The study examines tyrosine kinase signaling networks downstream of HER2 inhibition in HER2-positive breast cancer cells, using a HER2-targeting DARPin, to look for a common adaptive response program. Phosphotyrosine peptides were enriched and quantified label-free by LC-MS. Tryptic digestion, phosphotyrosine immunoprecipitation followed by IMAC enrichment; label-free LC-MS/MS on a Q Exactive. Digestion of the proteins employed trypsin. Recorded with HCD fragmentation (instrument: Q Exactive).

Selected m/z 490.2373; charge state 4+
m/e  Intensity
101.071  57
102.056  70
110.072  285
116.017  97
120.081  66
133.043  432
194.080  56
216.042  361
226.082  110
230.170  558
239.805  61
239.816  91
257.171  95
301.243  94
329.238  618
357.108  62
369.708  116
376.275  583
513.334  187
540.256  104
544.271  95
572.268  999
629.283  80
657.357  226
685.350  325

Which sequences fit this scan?
(tmt)-VY(ph)LC(cam)NQDENHK(tmt) [99%]

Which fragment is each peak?
101.07 immonium Q
102.06 immonium E
110.07 immonium H
133.04 immonium C(cam)
216.04 immonium Y(ph)
230.17 cleaved tag
257.17 y2++
301.24 a1+
329.24 b1+
369.71 y4-H2O++
376.28 y1+
513.33 y2+
544.27 a2+
572.27 b2+
657.36 a3+
685.35 b3+

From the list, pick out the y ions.
y1 and y2.

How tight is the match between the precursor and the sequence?
The theoretical m/z is 490.2365, which gives an error of +1.5 ppm.

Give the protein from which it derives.
Desmocollin-2 (DSC2, Q02487), residues 838 to 848.